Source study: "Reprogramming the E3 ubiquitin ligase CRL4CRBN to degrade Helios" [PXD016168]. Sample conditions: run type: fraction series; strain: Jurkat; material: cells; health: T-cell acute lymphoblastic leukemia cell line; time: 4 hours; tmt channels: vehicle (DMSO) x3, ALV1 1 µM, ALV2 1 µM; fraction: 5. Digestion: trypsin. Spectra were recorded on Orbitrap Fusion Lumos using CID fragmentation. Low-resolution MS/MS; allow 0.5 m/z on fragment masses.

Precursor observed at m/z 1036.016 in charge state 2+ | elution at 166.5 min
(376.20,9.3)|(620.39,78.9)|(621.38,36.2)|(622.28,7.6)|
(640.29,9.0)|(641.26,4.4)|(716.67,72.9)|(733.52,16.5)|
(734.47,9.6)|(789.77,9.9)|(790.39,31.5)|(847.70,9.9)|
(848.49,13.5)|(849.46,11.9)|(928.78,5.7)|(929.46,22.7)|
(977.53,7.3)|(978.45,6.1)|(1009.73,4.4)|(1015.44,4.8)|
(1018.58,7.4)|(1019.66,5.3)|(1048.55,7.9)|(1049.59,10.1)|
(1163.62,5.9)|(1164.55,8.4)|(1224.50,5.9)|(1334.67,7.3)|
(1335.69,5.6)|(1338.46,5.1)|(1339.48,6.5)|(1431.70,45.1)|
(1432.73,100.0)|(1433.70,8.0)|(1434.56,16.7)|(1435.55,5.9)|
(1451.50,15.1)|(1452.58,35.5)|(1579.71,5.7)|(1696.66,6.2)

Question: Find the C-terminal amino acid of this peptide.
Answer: Lysine (K).

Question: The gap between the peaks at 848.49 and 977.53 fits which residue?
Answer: The peaks are 129.04 apart, matching glutamate (E) with residue mass 129.04.

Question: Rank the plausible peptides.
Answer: TLYDFPGNDAEDLPFK[TMT6plex]
P(correct): 99%

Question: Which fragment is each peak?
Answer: {"376.20": "y1", "620.39": "y3", "621.38": "y3 iso1", "640.29": "b5", "641.26": "b5 iso1", "716.67": "y11^2", "733.52": "y4", "734.47": "y4 iso1", "790.39": "y12^2", "847.70": "y13^2", "848.49": "y5", "928.78": "y14^2", "977.53": "y6", "1048.55": "y7", "1163.62": "y8", "1334.67": "y10", "1335.69": "y10 iso1", "1338.46": "b12", "1431.70": "y11", "1434.56": "b13-17", "1435.55": "b13-17 iso1", "1451.50": "b13"}

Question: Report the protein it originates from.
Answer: Crk-like protein (CRKL, P46109), residues 130 to 145.